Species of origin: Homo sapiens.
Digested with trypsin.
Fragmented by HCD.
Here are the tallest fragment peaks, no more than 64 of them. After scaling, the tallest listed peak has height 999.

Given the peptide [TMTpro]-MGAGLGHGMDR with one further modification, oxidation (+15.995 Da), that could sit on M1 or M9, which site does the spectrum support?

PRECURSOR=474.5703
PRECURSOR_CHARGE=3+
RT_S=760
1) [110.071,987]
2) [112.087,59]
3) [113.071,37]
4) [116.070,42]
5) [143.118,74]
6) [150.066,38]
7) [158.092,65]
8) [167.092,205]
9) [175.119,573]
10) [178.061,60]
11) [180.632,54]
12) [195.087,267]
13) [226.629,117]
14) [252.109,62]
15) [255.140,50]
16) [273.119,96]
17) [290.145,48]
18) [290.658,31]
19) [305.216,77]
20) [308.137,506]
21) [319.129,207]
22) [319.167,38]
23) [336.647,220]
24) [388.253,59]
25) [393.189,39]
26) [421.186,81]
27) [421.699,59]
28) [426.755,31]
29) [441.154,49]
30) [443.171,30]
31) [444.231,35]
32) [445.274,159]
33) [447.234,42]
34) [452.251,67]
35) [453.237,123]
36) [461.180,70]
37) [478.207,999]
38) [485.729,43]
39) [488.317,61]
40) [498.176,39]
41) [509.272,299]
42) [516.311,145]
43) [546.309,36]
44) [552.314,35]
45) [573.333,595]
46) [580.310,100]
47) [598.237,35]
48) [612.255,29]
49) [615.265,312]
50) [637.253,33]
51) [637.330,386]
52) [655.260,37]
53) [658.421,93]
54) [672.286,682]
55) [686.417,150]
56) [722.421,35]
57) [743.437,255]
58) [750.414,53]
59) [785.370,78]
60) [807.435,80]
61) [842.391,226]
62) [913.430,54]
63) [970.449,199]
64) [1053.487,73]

The modification is placed on M1, which gives [TMTpro]-M[Oxidation]GAGLGHGMDR. What is seen for y5++ at 308.137, y4 at 478.207 and y6 at 672.286 fits M1 and does not fit M9.

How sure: 0.99
Peak annotations: 110.07 is imm(H) | 112.09 is imm(R-NH3) | 158.09 is y1-NH3 | 167.09 is internal-GH-CO | 175.12 is y1 | 195.09 is internal-GH | 252.11 is internal-GHG | 273.12 is y2-NH3 | 290.15 is y2 | 305.22 is tag ion | 308.14 is y5++ | 336.65 is y6++ | 393.19 is y7++ | 421.19 is y3 | 421.70 is y8++ | 441.15 is internal-HGMD | 445.27 is b2-CH4SO | 452.25 is b1 | 453.24 is precursor-CH4SO+++ | 461.18 is y4-NH3 | 478.21 is y4 | 485.73 is y10++ | 509.27 is b2 | 516.31 is b3-CH4SO | 552.31 is a3 | 573.33 is b4-CH4SO | 580.31 is b3 | 598.24 is y5-NH3 | 615.27 is y5 | 637.33 is b4 | 655.26 is y6-NH3 | 672.29 is y6 | 686.42 is b5-CH4SO | 722.42 is a5 | 743.44 is b6-CH4SO | 750.41 is b5 | 785.37 is y7 | 807.44 is b6 | 842.39 is y8 | 913.43 is y9 | 970.45 is y10